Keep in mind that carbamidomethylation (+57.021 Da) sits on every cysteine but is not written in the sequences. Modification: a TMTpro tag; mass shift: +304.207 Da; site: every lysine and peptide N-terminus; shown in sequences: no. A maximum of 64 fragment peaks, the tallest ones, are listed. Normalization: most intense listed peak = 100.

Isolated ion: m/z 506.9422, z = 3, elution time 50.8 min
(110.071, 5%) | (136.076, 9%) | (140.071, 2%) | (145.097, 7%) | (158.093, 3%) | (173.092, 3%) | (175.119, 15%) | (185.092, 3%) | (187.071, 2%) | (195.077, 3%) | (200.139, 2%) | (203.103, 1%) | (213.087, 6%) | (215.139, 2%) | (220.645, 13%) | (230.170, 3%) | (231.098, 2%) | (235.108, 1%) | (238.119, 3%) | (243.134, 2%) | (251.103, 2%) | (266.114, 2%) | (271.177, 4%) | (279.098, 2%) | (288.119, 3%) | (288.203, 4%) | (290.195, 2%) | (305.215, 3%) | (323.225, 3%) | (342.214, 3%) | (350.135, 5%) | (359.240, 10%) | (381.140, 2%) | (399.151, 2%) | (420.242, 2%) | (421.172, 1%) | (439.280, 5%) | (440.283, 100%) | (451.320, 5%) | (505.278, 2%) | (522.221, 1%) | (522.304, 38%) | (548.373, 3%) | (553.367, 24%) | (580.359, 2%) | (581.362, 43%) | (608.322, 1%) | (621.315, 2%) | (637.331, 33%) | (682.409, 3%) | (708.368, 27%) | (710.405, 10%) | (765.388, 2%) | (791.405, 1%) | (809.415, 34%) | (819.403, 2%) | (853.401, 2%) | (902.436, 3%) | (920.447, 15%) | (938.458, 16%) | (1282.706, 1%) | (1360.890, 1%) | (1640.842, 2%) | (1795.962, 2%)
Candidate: YLETADYAIR 99%
Modified residues: only the fixed ones
Calculated mass: 1517.8050 Da
Mass error: -0.2 ppm
Bonds covered: 8 of 9
Source protein: AP-2 complex subunit alpha (Ap2a1, A0A8I6A4J2)
Protein's organism: Rattus norvegicus
What each peak is:
  175.119 y(1)
  288.203 y(2)
  359.240 y(3)
  522.304 y(4)
  637.331 y(5)
  708.368 y(6)
  809.415 y(7)
  938.458 y(8)
  581.362 b(2)
  710.405 b(3)
  158.093 y(1)-NH3
  271.177 y(2)-NH3
  342.214 y(3)-NH3
  505.278 y(4)-NH3
  791.405 y(7)-H2O
  920.447 y(8)-H2O
  440.283 a(1)
  553.367 a(2)
  682.409 a(3)
  145.097 internal-TA-CO
  173.092 internal-TA
  187.071 internal-AD
  203.103 internal-ET-CO
  213.087 internal-ET-H2O
  215.139 internal-LE-CO
  231.098 internal-ET
  235.108 internal-YA
  243.134 internal-LE
  251.103 internal-DY-CO
  279.098 internal-DY
  288.119 internal-TAD
  350.135 internal-ADY
  421.172 internal-ADYA
  136.076 immonium Y
  305.215 cleaved tag

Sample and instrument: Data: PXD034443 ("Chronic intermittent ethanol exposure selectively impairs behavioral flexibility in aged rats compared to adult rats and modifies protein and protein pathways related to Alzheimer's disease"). The sample was sourced from Rattus norvegicus. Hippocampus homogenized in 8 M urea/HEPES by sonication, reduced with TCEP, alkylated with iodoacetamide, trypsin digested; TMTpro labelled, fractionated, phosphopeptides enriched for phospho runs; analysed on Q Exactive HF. Conditions of this sample: material: hippocampus; time: young adult (8 weeks old at start); tmt mix: ethanol gavage and water gavage rats; fraction: 1. Digestion: trypsin. Recorded on Q Exactive HF.